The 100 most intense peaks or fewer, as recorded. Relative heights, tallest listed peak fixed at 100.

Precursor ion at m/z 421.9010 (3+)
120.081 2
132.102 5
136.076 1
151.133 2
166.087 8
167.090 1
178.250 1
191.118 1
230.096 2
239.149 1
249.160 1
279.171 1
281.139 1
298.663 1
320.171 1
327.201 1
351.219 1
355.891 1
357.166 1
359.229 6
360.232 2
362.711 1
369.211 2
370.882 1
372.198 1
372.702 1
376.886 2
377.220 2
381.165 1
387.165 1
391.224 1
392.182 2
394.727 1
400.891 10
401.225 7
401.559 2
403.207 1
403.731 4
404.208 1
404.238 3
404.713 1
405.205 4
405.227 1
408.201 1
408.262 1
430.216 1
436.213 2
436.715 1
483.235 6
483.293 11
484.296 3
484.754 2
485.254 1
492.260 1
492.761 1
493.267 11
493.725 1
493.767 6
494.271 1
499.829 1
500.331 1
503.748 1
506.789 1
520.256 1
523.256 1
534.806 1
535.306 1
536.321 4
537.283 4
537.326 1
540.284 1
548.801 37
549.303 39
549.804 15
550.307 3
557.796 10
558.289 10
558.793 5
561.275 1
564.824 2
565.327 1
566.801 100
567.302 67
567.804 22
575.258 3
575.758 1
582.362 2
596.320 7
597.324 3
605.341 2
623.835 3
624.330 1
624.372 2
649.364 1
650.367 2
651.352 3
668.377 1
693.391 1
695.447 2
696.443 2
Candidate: RYYLKFNFL
Conf.: very strong, 99%
Modified residues: none; Calculated mass: 1262.6812 Da; Error: -0.0 ppm; Explained intensity: 54%; Bonds covered: 6 of 8; Protein's organism: Homo sapiens
Peak labels: {"132.102": "y1 +L", "279.171": "y2 +F", "540.284": "y4 +FN", "668.377": "y5 +K", "320.171": "b2 +RY", "483.235": "b3 +Y", "596.320": "b4 +L", "298.663": "b4²⁺", "362.711": "b5²⁺ +K", "493.267": "b7²⁺ +FN", "566.801": "b8²⁺ +F", "523.256": "y4-NH3", "651.352": "y5-NH3", "484.754": "b7-NH3²⁺", "557.796": "b8-H2O²⁺", "558.289": "b8-NH3²⁺", "537.283": "int(KFNF)", "120.081": "imm. F", "136.076": "imm. Y", "485.254": "b7-NH3²⁺+i", "493.767": "b7²⁺+i", "494.271": "b7²⁺+2i", "558.793": "b8-NH3²⁺+i", "567.302": "b8²⁺+i", "567.804": "b8²⁺+2i", "597.324": "b4+i"}
Probable second peptide in the scan: GLIAGAVIGA, charge 2, m/z 421.26; its peaks: y4 359.229, b6 483.293, b7 582.362, b8 695.447

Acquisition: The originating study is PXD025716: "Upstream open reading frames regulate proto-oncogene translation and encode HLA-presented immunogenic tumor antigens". Sample: Homo sapiens. The spectra come from peptides that were not subjected to protease digestion. The peptide ions were fragmented by CID.